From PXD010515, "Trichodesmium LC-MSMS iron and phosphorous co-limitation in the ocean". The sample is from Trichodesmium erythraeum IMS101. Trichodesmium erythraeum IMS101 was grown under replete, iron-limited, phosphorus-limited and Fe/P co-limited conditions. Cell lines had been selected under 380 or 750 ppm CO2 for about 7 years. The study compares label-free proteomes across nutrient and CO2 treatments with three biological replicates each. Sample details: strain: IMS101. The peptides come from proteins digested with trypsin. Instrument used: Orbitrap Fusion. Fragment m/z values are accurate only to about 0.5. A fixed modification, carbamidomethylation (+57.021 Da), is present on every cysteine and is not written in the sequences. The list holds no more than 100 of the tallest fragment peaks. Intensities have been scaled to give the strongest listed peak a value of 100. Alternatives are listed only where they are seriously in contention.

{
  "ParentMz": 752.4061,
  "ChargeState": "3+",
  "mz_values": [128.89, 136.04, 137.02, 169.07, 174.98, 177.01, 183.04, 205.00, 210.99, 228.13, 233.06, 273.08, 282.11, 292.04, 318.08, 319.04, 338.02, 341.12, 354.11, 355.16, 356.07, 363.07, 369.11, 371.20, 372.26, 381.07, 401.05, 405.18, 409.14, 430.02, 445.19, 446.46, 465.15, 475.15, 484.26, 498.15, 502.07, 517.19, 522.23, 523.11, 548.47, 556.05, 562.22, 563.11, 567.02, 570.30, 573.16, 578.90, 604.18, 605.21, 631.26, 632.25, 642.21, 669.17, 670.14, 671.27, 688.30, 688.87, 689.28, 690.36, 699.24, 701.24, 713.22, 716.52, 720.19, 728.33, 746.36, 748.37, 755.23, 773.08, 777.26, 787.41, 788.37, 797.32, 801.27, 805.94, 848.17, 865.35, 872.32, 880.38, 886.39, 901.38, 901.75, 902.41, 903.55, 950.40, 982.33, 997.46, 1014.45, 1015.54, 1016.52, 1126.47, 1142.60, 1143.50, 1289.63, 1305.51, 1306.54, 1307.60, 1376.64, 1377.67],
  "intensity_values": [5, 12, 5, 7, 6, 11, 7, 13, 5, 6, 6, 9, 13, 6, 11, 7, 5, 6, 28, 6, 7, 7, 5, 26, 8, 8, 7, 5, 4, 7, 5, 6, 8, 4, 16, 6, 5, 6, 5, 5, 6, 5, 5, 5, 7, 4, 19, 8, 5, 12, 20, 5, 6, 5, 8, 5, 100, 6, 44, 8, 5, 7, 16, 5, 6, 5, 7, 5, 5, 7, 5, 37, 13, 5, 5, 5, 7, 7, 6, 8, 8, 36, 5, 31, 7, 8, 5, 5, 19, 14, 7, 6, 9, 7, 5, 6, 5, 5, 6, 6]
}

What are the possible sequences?
GFIFGM(+15.99)PLAYQLNVGFIPVR
Certainty: high

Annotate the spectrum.
Y immonium at 136.04, y1 at 174.98, a2 at 177.01, b2 at 205.00, b3 at 318.08, y3-NH3 at 354.11, y3-NH3 13C at 355.16, y3 at 371.20, y3 13C at 372.26, b4 at 465.15, y4 at 484.26, b5 at 522.23, y5 at 631.26, y5 13C at 632.25, b6 at 669.17, y6 at 688.30, y12++ at 688.87, y7 at 787.41, y7 13C at 788.37, b16++ at 886.39, y8 at 901.38, b9 at 950.40, y9-NH3 at 997.46, y9 at 1014.45, y9 13C at 1015.54, y10 at 1142.60, y10 13C at 1143.50, y12 at 1376.64, y12 13C at 1377.67

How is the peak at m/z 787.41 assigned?
m/z 787.41: y7, the last 7 residues (VGFIPVR), charge 1+.

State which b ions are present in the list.
b2, b3, b4, b5, b6, b9 and b16.